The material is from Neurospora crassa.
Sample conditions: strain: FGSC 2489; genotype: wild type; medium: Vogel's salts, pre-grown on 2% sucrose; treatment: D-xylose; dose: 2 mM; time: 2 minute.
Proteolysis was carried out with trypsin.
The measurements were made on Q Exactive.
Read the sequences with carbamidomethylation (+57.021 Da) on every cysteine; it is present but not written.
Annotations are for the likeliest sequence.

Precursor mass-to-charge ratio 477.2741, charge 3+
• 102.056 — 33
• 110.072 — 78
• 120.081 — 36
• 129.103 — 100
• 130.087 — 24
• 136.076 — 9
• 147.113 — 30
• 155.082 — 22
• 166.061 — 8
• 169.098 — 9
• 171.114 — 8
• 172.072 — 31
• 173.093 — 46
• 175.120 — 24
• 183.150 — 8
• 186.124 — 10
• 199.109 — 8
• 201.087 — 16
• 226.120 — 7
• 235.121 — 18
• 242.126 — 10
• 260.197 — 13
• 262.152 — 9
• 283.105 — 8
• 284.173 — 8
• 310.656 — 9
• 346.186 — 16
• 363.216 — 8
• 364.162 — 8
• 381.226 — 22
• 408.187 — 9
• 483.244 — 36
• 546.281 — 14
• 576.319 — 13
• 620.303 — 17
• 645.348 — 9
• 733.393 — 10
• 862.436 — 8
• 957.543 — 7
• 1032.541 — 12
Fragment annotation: 175.120 = y(1); 346.186 = y(3); 483.244 = y(4); 242.126 = y(4)++; 620.303 = y(5); 310.656 = y(5)++; 733.393 = y(6); 862.436 = y(7); 1032.541 = y(9); 186.124 = b(2); 169.098 = b(2)-NH3; 102.056 = Imm-E; 110.072 = Imm-H
Hits:
1) KGVIGLEIHHGNR	almost certain, 99%
Elemental formula: C62H104N22O17
Calculated mass: 1428.7950 Da
Error: +3.8 ppm
Matched intensity: 35%
Bond coverage: 8 of 12
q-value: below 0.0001
Species: Neurospora crassa
Observed mass: 1428.800 Da
Order not shown by the fragments: K1-G2, V3-I4, G5-L6, G11-N12